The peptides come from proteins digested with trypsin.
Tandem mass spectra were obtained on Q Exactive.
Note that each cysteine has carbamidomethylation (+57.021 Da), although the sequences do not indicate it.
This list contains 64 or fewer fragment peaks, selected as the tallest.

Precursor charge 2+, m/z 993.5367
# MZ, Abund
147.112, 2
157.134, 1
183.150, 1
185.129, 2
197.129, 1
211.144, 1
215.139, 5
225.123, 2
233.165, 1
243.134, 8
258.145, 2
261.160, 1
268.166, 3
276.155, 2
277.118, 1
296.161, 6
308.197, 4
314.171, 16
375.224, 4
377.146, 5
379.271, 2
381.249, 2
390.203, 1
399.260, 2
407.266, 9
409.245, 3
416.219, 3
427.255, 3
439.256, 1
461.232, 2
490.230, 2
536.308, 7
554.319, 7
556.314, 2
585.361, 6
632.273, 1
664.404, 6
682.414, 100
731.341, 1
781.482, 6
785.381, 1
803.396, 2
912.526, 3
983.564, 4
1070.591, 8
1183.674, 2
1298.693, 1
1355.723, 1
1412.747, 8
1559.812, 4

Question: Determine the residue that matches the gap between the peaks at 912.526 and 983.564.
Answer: Subtraction gives 71.038, which matches the residue mass of alanine (A) (71.037).

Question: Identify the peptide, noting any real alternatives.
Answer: ELALFGGDISAMVPPIVEK
Assignment confidence: confident, 99%

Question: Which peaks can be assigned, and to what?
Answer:
y1: 147.112
internal LA-CO: 157.134
internal PI-CO: 183.150
internal LA: 185.129
internal VP: 197.129
internal PI: 211.144
a2: 215.139
b2-H2O: 225.123
internal LF-CO: 233.165
b2: 243.134
y2-H2O: 258.145
internal LF: 261.160
y2: 276.155
b3-H2O: 296.161
internal PPI: 308.197
b3: 314.171
y3: 375.224
internal FGGD: 377.146
a4: 399.260
internal VPPI: 407.266
b4-H2O: 409.245
b4: 427.255
internal PIVE: 439.256
internal PPIVE: 536.308
b5-H2O: 556.314
y5: 585.361
y6-H2O: 664.404
y6: 682.414
y7: 781.482
b8-H2O: 785.381
b8: 803.396
y8: 912.526
y9: 983.564
y10: 1070.591
y11: 1183.674
y12: 1298.693
y13: 1355.723
y14: 1412.747
y15: 1559.812

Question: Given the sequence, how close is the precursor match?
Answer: Referenced to the computed m/z of 993.5345, the error is +2.3 ppm.

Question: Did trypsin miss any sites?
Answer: None were missed.

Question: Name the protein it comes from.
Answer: Phosphopantetheine adenylyltransferase (coaD, A0A0B7GTR9, Treponema phagedenis), residues 133 to 151.